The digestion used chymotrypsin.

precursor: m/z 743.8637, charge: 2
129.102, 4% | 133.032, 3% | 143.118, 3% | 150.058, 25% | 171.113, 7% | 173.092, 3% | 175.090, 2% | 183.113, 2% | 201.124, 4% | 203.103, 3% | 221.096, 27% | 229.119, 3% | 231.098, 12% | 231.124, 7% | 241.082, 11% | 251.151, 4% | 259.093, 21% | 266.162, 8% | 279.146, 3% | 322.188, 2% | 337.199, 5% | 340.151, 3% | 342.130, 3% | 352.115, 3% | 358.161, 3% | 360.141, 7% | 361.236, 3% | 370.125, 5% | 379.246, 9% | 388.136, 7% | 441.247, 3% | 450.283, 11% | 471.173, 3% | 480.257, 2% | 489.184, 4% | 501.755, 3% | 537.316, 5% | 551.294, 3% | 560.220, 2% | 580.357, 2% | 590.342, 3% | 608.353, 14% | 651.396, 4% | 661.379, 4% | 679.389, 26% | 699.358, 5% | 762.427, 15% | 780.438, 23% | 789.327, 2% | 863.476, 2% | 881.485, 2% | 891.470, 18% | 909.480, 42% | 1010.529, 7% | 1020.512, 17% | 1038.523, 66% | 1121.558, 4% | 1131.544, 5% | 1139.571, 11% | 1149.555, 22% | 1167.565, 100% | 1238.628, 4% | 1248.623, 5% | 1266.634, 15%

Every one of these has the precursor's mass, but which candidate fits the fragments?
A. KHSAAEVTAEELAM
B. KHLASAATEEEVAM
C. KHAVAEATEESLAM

B; KHLASAATEEEVAM.

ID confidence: 99%
Peak assignments: 143.118: internal-VA-CO | 150.058: y1 | 171.113: internal-VA | 173.092: internal-AT | 201.124: internal-EV-CO | 203.103: internal-TE-CO | 221.096: y2 | 229.119: internal-EV | 231.098: internal-TE | 241.082: internal-EE-H2O | 251.151: internal-HL | 259.093: internal-EE | 266.162: b2 | 322.188: internal-HLA | 340.151: internal-EEV-H2O | 342.130: internal-TEE-H2O | 358.161: internal-EEV | 360.141: internal-TEE | 361.236: b3-H2O | 370.125: internal-EEE-H2O | 379.246: b3 | 388.136: internal-EEE | 450.283: b4 | 489.184: internal-TEEE | 537.316: b5 | 580.357: a6 | 590.342: b6-H2O | 608.353: b6 | 651.396: a7 | 661.379: b7-H2O | 679.389: b7 | 762.427: b8-H2O | 780.438: b8 | 881.485: a9 | 891.470: b9-H2O | 909.480: b9 | 1010.529: a10 | 1020.512: b10-H2O | 1038.523: b10 | 1139.571: a11 | 1149.555: b11-H2O | 1167.565: b11 | 1248.623: b12-H2O | 1266.634: b12